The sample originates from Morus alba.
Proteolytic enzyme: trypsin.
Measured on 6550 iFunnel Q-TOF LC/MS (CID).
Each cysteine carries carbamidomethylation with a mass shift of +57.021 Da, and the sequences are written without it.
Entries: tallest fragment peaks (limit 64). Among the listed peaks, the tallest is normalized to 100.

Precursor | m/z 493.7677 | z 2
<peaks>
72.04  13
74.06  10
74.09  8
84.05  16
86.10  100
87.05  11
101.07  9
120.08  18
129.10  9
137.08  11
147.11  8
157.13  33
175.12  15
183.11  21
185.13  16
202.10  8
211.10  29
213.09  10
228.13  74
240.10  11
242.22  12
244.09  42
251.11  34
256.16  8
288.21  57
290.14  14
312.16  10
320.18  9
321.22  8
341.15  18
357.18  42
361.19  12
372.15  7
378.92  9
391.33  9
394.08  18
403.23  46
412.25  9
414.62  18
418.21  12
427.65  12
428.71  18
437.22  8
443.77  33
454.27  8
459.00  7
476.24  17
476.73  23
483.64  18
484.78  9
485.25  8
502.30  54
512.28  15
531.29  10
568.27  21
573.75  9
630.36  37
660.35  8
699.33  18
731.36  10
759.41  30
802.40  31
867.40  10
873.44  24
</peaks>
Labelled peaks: 175.12 -> y1, 288.21 -> y2, 403.23 -> y3, 502.30 -> y4, 630.36 -> y5, 759.41 -> y6, 873.44 -> y7, 437.22 -> y7^2, 228.13 -> b2, 357.18 -> b3, 699.33 -> b6, 428.71 -> y7-NH3^2, 211.10 -> b2-NH3, 485.25 -> precursor-NH3^2, 244.09 -> internal NE, 84.05 -> imm. E-H2O, 86.10 -> imm. L/I
Likeliest peptide: LNEQVDLR, probability 99%
Formula: C41H71N13O15 | Theoretical neutral mass: 985.5193 Da | Error: +1.6 ppm | Share of listed intensity explained: 49% | Bonds covered: 7 of 7 | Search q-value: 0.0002 | Protein: Altered inheritance of mitochondria protein 32 (L484_020571, W9SPZ8) | Position in protein: 218-225 | Stretches of unproven order: none